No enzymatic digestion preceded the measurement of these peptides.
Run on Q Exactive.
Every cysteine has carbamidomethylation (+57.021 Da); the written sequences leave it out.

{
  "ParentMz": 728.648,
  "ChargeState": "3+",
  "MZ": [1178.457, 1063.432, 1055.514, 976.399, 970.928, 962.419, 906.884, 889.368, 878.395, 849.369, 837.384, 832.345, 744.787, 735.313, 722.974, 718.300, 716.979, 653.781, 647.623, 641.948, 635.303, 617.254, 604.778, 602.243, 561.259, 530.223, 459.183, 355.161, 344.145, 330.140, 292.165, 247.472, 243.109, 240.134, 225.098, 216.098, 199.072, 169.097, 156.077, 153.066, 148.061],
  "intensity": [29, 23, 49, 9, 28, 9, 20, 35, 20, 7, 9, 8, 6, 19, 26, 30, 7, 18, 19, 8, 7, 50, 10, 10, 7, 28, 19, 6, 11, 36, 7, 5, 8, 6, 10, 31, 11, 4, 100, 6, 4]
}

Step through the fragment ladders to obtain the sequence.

Precursor (3+) at m/z 728.648: neutral mass 2182.922 Da.

The y ions, taken from the C-terminus, build up from water plus a proton (19.018):
y1 156.077: +137.059 = H
y2 243.109: +87.032 = S
y3 330.140: +87.031 = S
y4 459.183: +129.043 = E
y5 530.223: +71.040 = A
y6 617.254: +87.031 = S
y7 718.300: +101.046 = T
y8 832.345: +114.045 = N
y9 889.368: +57.023 = G
y10 976.399: +87.031 = S
y11 1063.432: +87.033 = S
y12 1178.457: +115.025 = D
MH+ minus the last y ion: 1005.47 = residues left unassigned

For the b series, read from the N-terminus and start from a proton (1.007):
b? 602.243: +601.236 = residues left unassigned
b? 878.395: +276.152 = a gap that could be L/I + Y

Given the precursor mass, the b ion at 878.395 and the y ion at 1178.457 break bonds that are 128.08 apart: K

These singly charged ions give only part of the sequence: <gap 601.236><gap 276.152>KDSSGNTSAESSH.

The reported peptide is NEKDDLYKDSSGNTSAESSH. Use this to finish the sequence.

Gap 601.236 -> NEKDD (601.234)
Gap 276.152 -> LY (276.147)
Calculated mass 2182.925 Da; observed 2182.922 Da.

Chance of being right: 0.99
Peaks accounted for: y_1 = 156.08, y_6 = 617.25, y_3 = 330.14, y_9 = 889.37, a_2 = 216.10, y_7 = 718.30, y_12 = 1178.46, y_5 = 530.22, y_18^2+ = 970.93, precursor-NH3^3+ = 722.97, y_11 = 1063.43, b_7 = 878.40, y_17^2+ = 906.88, y_4 = 459.18, y_18^3+ = 647.62, y_14^2+ = 735.31, y_13^2+ = 653.78, int(DDL) = 344.15, y_2-H2O = 225.10, b_5 = 602.24, b_10^2+ = 604.78, b_18-H2O^2+ = 962.42, y_10 = 976.40, y_8 = 832.35, y_2 = 243.11, int(YK) = 292.17, y_16^2+ = 849.37, b_9^2+ = 561.26, b_3-NH3 = 355.16